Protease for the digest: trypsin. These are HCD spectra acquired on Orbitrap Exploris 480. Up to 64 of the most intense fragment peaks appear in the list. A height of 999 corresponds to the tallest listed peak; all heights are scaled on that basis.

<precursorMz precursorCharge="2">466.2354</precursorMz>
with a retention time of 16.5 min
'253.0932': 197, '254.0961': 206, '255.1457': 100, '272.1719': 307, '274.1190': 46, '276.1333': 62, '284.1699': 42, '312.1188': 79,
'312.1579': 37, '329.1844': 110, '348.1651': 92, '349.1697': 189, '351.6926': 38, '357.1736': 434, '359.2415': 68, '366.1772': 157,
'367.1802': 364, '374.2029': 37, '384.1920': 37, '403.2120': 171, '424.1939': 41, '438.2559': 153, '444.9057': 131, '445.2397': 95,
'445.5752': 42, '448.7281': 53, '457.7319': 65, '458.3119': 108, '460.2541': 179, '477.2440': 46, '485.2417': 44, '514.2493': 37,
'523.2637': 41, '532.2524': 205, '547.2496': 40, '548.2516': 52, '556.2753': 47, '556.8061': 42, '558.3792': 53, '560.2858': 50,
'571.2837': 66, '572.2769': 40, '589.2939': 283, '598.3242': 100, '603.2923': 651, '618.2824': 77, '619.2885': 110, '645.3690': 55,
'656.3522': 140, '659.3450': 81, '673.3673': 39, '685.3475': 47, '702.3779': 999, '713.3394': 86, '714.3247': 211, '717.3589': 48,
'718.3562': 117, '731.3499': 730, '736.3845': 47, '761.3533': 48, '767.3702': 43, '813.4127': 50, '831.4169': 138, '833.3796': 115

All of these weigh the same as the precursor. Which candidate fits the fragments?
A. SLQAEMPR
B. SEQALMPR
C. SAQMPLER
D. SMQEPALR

The answer is A.

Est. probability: 99%
Marked peaks: y6 (731.3499), y5 (603.2923), y6-H2O 2+ (357.1736), y2 (272.1719), y6-NH3 (714.3247), y4 (532.2524), y3 (403.2120), y6 2+ (366.1772), b3 (329.1844), y2-NH3 (255.1457), y6-H2O (713.3394), y4-H2O (514.2493), b3-NH3 (312.1579)